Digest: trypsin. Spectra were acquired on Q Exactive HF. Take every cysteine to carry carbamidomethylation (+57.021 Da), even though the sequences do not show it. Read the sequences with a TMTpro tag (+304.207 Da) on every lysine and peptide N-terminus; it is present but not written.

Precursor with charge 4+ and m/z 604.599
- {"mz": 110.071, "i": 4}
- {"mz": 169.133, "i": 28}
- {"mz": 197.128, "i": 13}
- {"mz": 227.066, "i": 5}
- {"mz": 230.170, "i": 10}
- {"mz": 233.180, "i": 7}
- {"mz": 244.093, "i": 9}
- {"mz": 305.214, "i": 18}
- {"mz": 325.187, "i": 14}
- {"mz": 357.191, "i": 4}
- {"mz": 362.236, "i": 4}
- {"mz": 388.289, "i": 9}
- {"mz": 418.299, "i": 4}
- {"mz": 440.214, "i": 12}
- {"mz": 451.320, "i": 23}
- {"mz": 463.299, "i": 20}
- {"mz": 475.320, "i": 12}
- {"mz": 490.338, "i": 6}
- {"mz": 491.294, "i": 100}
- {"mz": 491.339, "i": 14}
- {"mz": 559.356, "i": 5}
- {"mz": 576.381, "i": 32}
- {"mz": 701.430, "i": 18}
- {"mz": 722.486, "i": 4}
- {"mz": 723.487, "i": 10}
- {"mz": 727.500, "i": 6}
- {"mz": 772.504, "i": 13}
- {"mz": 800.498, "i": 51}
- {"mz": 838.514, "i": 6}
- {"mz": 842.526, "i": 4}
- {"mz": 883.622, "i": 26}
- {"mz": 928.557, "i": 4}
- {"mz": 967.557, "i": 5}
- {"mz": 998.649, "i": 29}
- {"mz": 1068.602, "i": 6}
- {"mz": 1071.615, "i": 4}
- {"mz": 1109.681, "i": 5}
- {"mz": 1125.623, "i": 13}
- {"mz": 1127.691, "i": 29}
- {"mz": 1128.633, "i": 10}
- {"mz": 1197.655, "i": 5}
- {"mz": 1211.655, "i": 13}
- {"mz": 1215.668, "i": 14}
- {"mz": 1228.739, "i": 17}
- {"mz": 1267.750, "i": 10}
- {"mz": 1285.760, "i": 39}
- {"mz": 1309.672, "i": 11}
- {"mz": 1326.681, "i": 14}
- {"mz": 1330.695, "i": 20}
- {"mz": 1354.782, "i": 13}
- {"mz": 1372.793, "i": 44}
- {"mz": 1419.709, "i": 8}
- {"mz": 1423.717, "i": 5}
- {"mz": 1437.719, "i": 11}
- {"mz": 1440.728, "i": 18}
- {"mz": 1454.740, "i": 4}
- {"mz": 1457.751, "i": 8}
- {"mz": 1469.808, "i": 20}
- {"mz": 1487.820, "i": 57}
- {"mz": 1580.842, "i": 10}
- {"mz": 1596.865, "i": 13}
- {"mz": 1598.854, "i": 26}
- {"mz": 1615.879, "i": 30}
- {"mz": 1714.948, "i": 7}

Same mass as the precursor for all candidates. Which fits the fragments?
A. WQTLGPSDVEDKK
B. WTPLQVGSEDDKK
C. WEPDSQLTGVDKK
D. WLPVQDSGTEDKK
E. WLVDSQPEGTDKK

Option D. Compare the matched b and y ions: 5 for A, 4 for B, 4 for C, 14 for D and 5 for E.

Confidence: 99%
Ion assignments: y1+ at 451.320; y2+ at 883.622; y3+ at 998.649; y4+ at 1127.691; y5+ at 1228.739; y6+ at 1285.760; y7+ at 1372.793; y8+ at 1487.820; y9+ at 1615.879; y10+ at 1714.948; b1+ at 491.294; b3+ at 701.430; b4+ at 800.498; b5+ at 928.557; y4-H2O+ at 1109.681; y6-H2O+ at 1267.750; y7-H2O+ at 1354.782; y8-H2O+ at 1469.808; y9-NH3+ at 1598.854; a1+ at 463.299; a2+ at 576.381; a4+ at 772.504; internal-PV-CO at 169.133; internal-PV at 197.128; internal-QD at 244.093; internal-PVQ at 325.187; internal-PVQD at 440.214; cleaved tag at 305.214